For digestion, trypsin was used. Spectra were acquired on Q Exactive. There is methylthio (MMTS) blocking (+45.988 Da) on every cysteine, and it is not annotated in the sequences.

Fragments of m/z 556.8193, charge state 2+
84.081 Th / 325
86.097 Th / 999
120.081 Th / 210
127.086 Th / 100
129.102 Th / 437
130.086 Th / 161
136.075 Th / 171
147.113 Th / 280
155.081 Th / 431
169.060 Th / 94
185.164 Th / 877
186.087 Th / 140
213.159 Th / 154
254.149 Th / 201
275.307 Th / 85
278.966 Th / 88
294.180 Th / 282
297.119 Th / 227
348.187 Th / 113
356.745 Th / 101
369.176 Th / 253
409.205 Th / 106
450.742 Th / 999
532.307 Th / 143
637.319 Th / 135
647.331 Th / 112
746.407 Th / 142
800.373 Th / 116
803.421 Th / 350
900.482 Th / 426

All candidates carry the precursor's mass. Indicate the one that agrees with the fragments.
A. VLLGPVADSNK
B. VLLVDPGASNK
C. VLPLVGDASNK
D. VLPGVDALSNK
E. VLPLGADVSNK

Select D (VLPGVDALSNK). Looking at matched b and y ions, we get 5 for A, 5 for B, 6 for C, 9 for D and 6 for E.

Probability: 99%
Identified fragments:
| m/z | ion |
|---|---|
| 84.081 | immonium K-NH3 |
| 86.097 | immonium L/I |
| 127.086 | internal-PG-CO |
| 129.102 | y1-H2O |
| 130.086 | y1-NH3 |
| 147.113 | y1 |
| 155.081 | internal-PG |
| 185.164 | a2 |
| 213.159 | b2 |
| 254.149 | internal-PGV |
| 348.187 | y3 |
| 369.176 | internal-PGVD |
| 450.742 | y9 2+ |
| 532.307 | y5 |
| 647.331 | y6 |
| 746.407 | y7 |
| 803.421 | y8 |
| 900.482 | y9 |